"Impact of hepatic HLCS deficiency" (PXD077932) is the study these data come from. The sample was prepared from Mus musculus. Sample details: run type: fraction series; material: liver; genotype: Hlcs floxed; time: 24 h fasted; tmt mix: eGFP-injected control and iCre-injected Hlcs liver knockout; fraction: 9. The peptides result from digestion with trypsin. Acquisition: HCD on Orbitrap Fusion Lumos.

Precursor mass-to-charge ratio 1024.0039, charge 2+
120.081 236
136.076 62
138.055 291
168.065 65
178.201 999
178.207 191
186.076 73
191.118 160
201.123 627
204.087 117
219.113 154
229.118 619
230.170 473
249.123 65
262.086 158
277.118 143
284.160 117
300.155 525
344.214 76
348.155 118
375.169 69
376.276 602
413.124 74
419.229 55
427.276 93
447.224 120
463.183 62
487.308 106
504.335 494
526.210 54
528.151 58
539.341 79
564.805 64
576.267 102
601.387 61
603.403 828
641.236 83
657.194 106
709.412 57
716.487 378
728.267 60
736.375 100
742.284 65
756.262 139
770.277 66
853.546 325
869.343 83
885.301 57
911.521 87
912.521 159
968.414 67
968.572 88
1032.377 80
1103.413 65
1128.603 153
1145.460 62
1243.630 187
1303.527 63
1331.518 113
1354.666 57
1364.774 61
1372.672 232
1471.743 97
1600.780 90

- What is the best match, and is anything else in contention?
  DIAFEVEDC[Carbamidomethyl]DHIVQK[TMT6plex]
P(correct): 99%

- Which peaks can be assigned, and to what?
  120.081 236 immonium F
136.076 62 unassigned
138.055 291 unassigned
168.065 65 unassigned
178.201 999 unassigned
178.207 191 unassigned
186.076 73 unassigned
191.118 160 internal-AF-CO
201.123 627 a2
204.087 117 unassigned
219.113 154 internal-AF
229.118 619 b2
230.170 473 tag ion
249.123 65 internal-FE-CO
262.086 158 unassigned
277.118 143 internal-FE
284.160 117 unassigned
300.155 525 b3
344.214 76 unassigned
348.155 118 internal-AFE
375.169 69 unassigned
376.276 602 y1
413.124 74 internal-C[Carbamidomethyl]DH
419.229 55 a4
427.276 93 unassigned
447.224 120 b4
463.183 62 unassigned
487.308 106 y2-NH3
504.335 494 y2
526.210 54 internal-C[Carbamidomethyl]DHI
528.151 58 internal-DC[Carbamidomethyl]DH
539.341 79 unassigned
564.805 64 y7++
576.267 102 b5
601.387 61 unassigned
603.403 828 y3
641.236 83 unassigned
657.194 106 unassigned
709.412 57 unassigned
716.487 378 y4
728.267 60 unassigned
736.375 100 y10++
742.284 65 unassigned
756.262 139 unassigned
770.277 66 unassigned
853.546 325 y5
869.343 83 unassigned
885.301 57 unassigned
911.521 87 unassigned
912.521 159 unassigned
968.414 67 unassigned
968.572 88 y6
1032.377 80 unassigned
1103.413 65 unassigned
1128.603 153 y7
1145.460 62 unassigned
1243.630 187 y8
1303.527 63 a11
1331.518 113 b11
1354.666 57 y9-H2O
1364.774 61 unassigned
1372.672 232 y9
1471.743 97 y10
1600.780 90 y11